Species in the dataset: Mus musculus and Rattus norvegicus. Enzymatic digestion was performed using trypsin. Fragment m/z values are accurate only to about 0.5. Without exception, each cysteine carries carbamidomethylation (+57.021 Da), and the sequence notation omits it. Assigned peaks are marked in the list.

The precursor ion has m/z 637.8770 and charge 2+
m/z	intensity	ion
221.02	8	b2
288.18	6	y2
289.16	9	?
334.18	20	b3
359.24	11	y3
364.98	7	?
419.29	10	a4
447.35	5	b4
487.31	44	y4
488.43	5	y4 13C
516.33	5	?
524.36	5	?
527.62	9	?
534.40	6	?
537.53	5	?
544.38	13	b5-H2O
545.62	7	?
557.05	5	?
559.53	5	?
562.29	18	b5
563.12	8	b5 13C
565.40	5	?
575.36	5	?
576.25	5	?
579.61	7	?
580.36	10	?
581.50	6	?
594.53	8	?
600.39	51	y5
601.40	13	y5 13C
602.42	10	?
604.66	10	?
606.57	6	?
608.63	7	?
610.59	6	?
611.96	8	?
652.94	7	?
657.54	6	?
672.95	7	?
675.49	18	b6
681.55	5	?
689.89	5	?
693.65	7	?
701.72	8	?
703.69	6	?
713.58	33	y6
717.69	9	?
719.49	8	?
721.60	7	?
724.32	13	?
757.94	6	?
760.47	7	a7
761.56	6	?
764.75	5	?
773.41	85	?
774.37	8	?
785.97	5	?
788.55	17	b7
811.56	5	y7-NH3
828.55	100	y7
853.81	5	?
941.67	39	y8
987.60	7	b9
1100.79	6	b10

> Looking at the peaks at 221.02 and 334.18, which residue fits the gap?
Delta = 113.16; match: leucine or isoleucine (L/I) (residue mass 113.08).

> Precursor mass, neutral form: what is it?
Take the m/z, subtract 1.00728, multiply what remains by 2, and you get 1273.739 Da.

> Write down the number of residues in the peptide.
Residue count: 11.

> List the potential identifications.
YGLLDLIQALR (confidence 0.99)

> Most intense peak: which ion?
m/z 828.55 represents y7, namely the last 7 residues (DLIQALR), charge 1+.

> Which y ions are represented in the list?
y2, y3, y4, y5, y6, y7 and y8.